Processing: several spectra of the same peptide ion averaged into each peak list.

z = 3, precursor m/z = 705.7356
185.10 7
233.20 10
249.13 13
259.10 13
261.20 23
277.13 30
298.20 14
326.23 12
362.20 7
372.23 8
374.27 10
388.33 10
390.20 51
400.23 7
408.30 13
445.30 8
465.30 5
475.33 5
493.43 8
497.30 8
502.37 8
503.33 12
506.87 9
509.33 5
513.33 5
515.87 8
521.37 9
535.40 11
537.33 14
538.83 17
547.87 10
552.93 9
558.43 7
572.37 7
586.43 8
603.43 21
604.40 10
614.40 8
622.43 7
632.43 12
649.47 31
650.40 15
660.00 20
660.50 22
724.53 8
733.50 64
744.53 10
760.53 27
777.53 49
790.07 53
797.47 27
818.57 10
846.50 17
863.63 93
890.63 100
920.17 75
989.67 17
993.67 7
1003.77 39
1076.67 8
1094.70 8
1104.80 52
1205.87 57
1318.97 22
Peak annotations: 388.33 y3 +KLK, 535.40 y4 +F, 649.47 y5 +N, 777.53 y6 +Q, 890.63 y7 +L, 1003.77 y8 +I, 502.37 y8^2, 1104.80 y9 +T, 552.93 y9^2, 1205.87 y10 +T, 603.43 y10^2, 1318.97 y11 +L, 660.00 y11^2, 733.50 y12^2 +F, 790.07 y13^2 +L, 863.63 y14^2 +F, 920.17 y15^2 +L, 277.13 b2 +M[+15.9949]E, 390.20 b3 +L, 537.33 b4 +F, 797.47 b6 +LF, 760.53 y6-17, 493.43 y8-18^2, 724.53 y12-18^2, 259.10 b2-18, 372.23 b3-18, 993.67 b8-18, 497.30 b8-18^2, 1094.70 b9-18, 547.87 b9-18^2, 249.13 a2, 362.20 a3, 509.33 a4, 622.43 a5, 632.43 b5-18 or y5-17
Suggested sequence: M[+15.9949]ELFLFLTTILQNFKLK [0.99]
Elemental formula: C102H163N21O25S; Monoisotopic mass: 2114.1850 Da; Matched intensity: 76%; Backbone bonds with an ion: 13 of 16; Residues whose order the peaks leave open: M1-E2, K15-K17

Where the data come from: Derived from Rattus norvegicus. Fragmentation was done with CID. Fragment m/z values are accurate only to about 0.5.